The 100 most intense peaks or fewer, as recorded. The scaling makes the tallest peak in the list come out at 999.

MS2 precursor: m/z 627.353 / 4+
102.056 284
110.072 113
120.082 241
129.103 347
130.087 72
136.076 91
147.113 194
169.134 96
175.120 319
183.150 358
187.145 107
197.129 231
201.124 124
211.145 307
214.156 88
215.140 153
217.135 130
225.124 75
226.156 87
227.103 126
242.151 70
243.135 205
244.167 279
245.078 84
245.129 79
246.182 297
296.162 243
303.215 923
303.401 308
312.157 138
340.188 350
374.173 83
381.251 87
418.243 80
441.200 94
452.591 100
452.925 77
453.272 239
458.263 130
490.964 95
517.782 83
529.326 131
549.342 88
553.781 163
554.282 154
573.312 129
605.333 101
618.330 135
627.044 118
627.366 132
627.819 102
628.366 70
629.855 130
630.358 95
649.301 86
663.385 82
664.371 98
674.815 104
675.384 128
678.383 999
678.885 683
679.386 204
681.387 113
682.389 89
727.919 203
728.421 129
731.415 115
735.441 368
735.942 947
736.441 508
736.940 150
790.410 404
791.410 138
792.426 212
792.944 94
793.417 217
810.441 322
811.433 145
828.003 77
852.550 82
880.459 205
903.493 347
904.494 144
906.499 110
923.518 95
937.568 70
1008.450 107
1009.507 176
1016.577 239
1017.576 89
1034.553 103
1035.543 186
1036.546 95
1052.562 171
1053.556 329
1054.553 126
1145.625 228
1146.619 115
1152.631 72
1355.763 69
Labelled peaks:
ion	m/z
y1	175.120
y2	303.215
y3	418.243
y5	675.384
y6	790.410
y7	903.493
y8	1016.577
y9	1145.625
y9++	573.312
y10++	629.855
y11	1355.763
y11++	678.383
y11+++	452.591
y12++	727.919
y13++	792.426
b2	242.151
b6	681.387
b7	810.441
b8	923.518
b9	1052.562
b2-NH3	225.124
b5-NH3	549.342
b6-H2O	663.385
b6-NH3	664.371
b7-NH3	793.417
b8-NH3	906.499
b9-H2O	1034.553
b9-NH3	1035.543
b9-H2O++	517.782
a2	214.156
int PV-CO	169.134
int PL-CO	183.150
int PV	197.129
int PL	211.145
int EL-CO	215.140
int KP	226.156
int EL	243.135
int DE	245.078
int PVD	312.157
int PLE	340.188
int PVDE	441.200
int PLEL	453.272
int PVDEL	554.282
imm(E)	102.056
y11+++ isotope	452.925
y10++ isotope	630.358
y11++ isotope	678.885
y11++ 2nd isotope	679.386
b6 isotope	682.389
y12++ isotope	728.421
y6 isotope	791.410
y7 isotope	904.494
y8 isotope	1017.576
b9-NH3 isotope	1036.546
y9 isotope	1146.619
Candidate peptides:
#1 QLKPVDELEVPLELIDEKDKR, probability 0.99
Chemical formula: C111H188N28O37 | Calculated mass: 2505.3690 Da | Intensity explained: 58% | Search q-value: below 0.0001 | Protein match: Large ribosomal subunit protein mL40 (mRpL40, Q9VGP7) | Protein's organism: Drosophila melanogaster | Order not fixed by the main ion series: Q1-L2, K3-D6, E17-K18
Likely also present: FPEFQFPDVK [z=2] - y1 147.113, b2 245.129, y2 246.182, b3 374.173, y4 458.263, y5 605.333, b5 649.301, y7 880.459, b8 1008.450, y8 1009.507

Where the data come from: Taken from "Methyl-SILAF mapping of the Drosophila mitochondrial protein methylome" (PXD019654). Organism of origin: Drosophila melanogaster. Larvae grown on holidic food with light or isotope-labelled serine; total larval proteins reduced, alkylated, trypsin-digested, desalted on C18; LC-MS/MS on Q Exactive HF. Digestion: trypsin. Fragmentation by HCD.